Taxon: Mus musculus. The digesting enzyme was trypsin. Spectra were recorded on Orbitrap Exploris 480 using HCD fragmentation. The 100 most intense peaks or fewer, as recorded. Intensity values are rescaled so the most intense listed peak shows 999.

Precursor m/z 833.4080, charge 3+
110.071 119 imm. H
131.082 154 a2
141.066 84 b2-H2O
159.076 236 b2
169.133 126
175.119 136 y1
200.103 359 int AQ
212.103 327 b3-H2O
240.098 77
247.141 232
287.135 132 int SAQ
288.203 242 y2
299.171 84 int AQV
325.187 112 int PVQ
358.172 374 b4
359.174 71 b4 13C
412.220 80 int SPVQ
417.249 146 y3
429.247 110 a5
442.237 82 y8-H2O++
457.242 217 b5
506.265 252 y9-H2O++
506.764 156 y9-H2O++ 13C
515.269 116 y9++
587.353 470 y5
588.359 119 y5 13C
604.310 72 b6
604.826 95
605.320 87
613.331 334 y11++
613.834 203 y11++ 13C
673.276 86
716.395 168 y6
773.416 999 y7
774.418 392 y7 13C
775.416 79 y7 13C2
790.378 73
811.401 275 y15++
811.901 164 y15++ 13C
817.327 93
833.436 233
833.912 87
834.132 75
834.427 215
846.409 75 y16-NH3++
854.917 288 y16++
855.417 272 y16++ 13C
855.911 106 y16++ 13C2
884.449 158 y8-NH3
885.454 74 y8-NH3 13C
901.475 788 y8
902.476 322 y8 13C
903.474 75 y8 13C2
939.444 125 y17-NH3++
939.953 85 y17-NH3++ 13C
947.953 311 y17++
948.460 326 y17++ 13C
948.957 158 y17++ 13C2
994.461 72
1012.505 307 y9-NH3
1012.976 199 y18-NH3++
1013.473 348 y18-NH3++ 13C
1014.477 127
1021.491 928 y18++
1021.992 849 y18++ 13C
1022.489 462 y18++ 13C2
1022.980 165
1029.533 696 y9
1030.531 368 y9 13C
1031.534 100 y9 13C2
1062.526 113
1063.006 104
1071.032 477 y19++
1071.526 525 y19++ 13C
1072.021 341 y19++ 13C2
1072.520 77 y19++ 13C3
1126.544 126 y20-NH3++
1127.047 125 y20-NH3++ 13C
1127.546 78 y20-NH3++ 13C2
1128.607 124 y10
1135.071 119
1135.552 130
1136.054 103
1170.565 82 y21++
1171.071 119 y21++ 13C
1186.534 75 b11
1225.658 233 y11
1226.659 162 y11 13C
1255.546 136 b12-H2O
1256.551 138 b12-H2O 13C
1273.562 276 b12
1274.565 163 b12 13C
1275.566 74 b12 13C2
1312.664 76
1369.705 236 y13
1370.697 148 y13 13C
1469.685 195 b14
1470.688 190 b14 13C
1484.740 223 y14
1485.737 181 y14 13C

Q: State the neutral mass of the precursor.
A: The value is 2497.202 Da, the product of (m/z − 1.00728) and 3.

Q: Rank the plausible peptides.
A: ASAQVFWSHN(+0.98)GSPVQQGEGLELR (99%)